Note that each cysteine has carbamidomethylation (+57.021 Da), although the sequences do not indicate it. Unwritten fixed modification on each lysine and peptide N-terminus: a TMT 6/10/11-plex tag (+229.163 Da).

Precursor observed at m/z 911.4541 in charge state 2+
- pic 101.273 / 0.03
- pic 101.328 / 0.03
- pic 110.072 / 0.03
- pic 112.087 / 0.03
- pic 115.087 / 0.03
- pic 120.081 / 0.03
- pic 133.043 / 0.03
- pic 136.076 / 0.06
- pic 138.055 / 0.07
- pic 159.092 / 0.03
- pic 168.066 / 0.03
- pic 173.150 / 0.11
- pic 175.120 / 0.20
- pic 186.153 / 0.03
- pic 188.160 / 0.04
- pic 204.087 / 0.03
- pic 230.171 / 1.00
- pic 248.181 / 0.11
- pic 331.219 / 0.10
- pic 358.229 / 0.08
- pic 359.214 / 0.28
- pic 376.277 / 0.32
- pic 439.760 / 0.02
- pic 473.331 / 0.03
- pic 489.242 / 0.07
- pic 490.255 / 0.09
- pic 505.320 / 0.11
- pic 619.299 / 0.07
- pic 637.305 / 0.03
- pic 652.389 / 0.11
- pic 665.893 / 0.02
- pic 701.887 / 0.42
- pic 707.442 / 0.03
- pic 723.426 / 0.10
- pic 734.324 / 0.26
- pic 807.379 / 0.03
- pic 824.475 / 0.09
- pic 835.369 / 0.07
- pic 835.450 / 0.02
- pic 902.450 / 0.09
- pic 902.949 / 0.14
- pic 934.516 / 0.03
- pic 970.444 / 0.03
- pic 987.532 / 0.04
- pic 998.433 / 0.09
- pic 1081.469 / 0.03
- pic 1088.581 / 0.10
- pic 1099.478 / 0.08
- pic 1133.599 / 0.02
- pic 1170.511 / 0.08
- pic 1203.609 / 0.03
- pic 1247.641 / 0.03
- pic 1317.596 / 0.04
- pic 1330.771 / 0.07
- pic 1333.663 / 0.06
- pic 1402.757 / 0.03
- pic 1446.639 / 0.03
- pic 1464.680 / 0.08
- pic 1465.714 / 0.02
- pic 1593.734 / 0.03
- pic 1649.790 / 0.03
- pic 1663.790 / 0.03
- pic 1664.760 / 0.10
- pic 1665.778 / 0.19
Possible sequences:
1. EMEDTYTAFEK | 99%
Modified residues: only the fixed ones
Molecular formula: C75[13C]8H126N14[15N]2O27S
Precursor mass error: +1.6 ppm
Intensity explained: 60%
Bond coverage: 10 of 10
Taxon: Oreochromis niloticus
Measured neutral mass: 1820.894 Da
Residues whose order the peaks leave open: none
Interpreted peaks: {"120.081": "imm(F)", "136.076": "imm(Y)", "230.171": "cleaved tag", "331.219": "a1", "359.214": "b1", "376.277": "y1", "490.255": "b2", "505.320": "y2", "619.299": "b3", "652.389": "y3", "723.426": "y4", "734.324": "b4", "807.379": "a5", "824.475": "y5", "835.369": "b5", "902.450": "p-H2O++", "902.949": "p-NH3++", "970.444": "a6", "987.532": "y6", "998.433": "b6", "1081.469": "b7-H2O", "1088.581": "y7", "1099.478": "b7", "1170.511": "b8", "1203.609": "y8", "1317.596": "b9", "1446.639": "b10"}

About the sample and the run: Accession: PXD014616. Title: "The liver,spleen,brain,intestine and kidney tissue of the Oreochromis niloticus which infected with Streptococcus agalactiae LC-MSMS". Organism of origin: Oreochromis niloticus niloticus. Recorded for this sample: fraction: 5. Digestion of the proteins employed trypsin. The spectra come from Q Exactive, and fragmentation was by HCD.